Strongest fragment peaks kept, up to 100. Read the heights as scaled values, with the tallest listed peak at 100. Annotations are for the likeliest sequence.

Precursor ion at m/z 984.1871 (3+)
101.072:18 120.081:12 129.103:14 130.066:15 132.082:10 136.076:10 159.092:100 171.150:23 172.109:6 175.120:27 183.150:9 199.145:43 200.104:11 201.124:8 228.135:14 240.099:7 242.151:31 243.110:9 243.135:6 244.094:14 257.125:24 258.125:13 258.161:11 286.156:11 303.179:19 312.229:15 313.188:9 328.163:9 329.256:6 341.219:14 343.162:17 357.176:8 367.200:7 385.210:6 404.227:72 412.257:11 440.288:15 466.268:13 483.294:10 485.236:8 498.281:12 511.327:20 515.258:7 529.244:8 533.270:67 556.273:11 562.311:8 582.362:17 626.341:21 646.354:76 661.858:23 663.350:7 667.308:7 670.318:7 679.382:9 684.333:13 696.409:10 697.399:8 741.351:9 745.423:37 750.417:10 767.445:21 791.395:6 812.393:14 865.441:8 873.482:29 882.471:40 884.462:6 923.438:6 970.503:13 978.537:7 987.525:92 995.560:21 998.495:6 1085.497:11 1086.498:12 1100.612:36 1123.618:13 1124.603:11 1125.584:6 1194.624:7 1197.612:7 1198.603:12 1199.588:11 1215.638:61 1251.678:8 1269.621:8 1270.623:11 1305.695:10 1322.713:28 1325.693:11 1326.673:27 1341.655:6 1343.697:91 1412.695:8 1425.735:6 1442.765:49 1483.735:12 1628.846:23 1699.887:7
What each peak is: 175.120 [y1], 303.179 [y2], 404.227 [y3], 533.270 [y4], 646.354 [y5], 745.423 [y6], 873.482 [y7], 987.525 [y8], 1100.612 [y9], 1215.638 [y10], 1343.697 [y11], 1442.765 [y12], 1628.846 [y13], 1699.887 [y14], 199.145 [b2], 312.229 [b3], 440.288 [b4], 511.327 [b5], 582.362 [b6], 696.409 [b7], 767.445 [b8], 882.471 [b9], 995.560 [b10], 1123.618 [b11], 1251.678 [b12], 1322.713 [b13], 286.156 [y2-17], 515.258 [y4-18], 970.503 [y8-17], 1198.603 [y10-17], 1325.693 [y11-18], 1326.673 [y11-17], 663.350 [y11-18^2+], 1425.735 [y12-17], 679.382 [b7-17], 750.417 [b8-17], 865.441 [b9-17], 978.537 [b10-17], 1305.695 [b13-17], 171.150 [a2], 172.109 [internal QA-28], 200.104 [internal QA], 228.135 [internal VQ], 242.151 [internal LQ], 243.110 [internal NQ], 243.135 [internal LE], 244.094 [internal QD], 257.125 [internal QQ], 258.125 [internal AW], 313.188 [internal LQA], 328.163 [internal QQA], 341.219 [internal VLQ], 343.162 [internal VQD], 357.176 [internal DIQ], 412.257 [internal VLQA], 485.236 [internal DIQQ], 529.244 [internal WVQD], 101.072 [Q immonium], 159.092 [W immonium]
Suggested sequence: VVLQAANADIQQAWVQDINQVLETQR (99%)
PTMs: none | Calculated monoisotopic mass: 2949.5308 Da | Share of listed intensity explained: 78% | From protein: Kalirin (KALRN, O60229) | Position in protein: 2204-2229 | Species: Homo sapiens | Neutral mass: 2949.539 Da

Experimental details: In terms of species, the sample is from Homo sapiens. Experimental condition: material: bladder tissue; method: LC-MS/MS, Q Exactive HF. The protein sample was treated with trypsin for digestion. Fragmentation: HCD.